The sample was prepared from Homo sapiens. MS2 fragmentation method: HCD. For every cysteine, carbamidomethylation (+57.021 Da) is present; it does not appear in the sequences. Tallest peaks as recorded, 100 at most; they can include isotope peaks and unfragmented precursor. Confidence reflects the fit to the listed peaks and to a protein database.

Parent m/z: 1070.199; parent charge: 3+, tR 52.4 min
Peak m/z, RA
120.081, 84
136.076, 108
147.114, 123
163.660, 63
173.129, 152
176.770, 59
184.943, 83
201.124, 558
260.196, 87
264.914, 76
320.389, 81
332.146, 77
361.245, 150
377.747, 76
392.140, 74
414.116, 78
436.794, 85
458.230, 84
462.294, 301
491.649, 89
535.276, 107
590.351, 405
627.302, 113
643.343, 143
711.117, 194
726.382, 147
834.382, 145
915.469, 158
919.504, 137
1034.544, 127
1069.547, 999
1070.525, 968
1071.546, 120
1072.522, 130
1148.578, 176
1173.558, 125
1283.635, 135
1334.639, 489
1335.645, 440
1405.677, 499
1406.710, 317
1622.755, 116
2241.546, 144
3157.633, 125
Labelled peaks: b2 (201.12) | y13 (1405.68) | y12 (1334.64) | y12 M+1 (1335.65) | y5 (590.35) | y4 (462.29) | y10 (1148.58) | a2 (173.13) | y3 (361.25) | internal PPSFTI (643.34) | y8 (919.50) | b10 (1072.52) | y9 (1034.54) | b11 (1173.56) | y1 (147.11) | b6-17 (627.30) | y2 (260.20) | imm F (120.08)
Interpretation: TVLSENPPSFTITVTSEAGENDETVQTTLK
Estimated probability: 0.90
Mods: none
Molecular formula: C137H222N34O54
Monoisotopic mass: 3207.5671 Da
Observed mass: 3207.575 Da
Residues the ladder does not order: T1-V2, L3-F10, I12-E17, G19-E20, E23-V25